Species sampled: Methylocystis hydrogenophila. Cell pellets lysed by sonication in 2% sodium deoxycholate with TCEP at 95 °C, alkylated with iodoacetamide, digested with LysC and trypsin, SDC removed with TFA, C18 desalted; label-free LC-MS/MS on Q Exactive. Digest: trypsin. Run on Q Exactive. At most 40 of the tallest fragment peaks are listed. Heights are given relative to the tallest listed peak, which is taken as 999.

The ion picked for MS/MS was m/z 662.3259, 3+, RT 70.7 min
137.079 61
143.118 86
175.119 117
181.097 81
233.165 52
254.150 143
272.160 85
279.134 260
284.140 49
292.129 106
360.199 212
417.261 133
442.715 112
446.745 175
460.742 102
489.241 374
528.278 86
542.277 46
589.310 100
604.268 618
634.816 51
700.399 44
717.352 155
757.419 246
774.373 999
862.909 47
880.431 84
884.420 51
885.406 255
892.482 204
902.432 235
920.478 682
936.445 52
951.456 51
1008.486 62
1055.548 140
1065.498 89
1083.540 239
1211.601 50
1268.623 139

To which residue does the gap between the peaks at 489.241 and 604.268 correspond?
With a residue mass of 115.027, aspartate (D) matches the gap of 115.027.

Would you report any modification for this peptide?
The answer is no.

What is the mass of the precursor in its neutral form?
(m/z − 1.00728) × 3 = 1983.956 Da.

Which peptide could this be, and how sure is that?
IFRPWGYYQGIDEGQR
Estimated confidence: high, 99%

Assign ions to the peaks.
y1	175.12
a2	233.17
int(PW)	284.14
int(YQ)	292.13
y3	360.20
b3	417.26
y8-H2O++	442.72
b7++	460.74
y4	489.24
b8++	542.28
y5	604.27
b10++	634.82
b5	700.40
y6	717.35
b6	757.42
y7	774.37
y14++	862.91
y8-H2O	884.42
y8-NH3	885.41
a7	892.48
y8	902.43
b7	920.48
y15++	936.45
a8	1055.55
y9	1065.50
b8	1083.54
b9	1211.60
b10	1268.62

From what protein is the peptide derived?
mannose-1-phosphate guanylyltransferase (F7D13_09110, A0ABX6EJ66, Methylocystis rosea), residues 361 to 376 (other genes whose proteins hold it: 1).

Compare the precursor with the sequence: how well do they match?
Using the theoretical m/z of 662.3270, one obtains an error of -1.6 ppm.

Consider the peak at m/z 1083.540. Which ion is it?
That's b8 at m/z 1083.540, in other words the first 8 residues (IFRPWGYY), charge 1+.

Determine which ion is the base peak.
m/z 774.373: y7, the last 7 residues (GIDEGQR), charge 1+.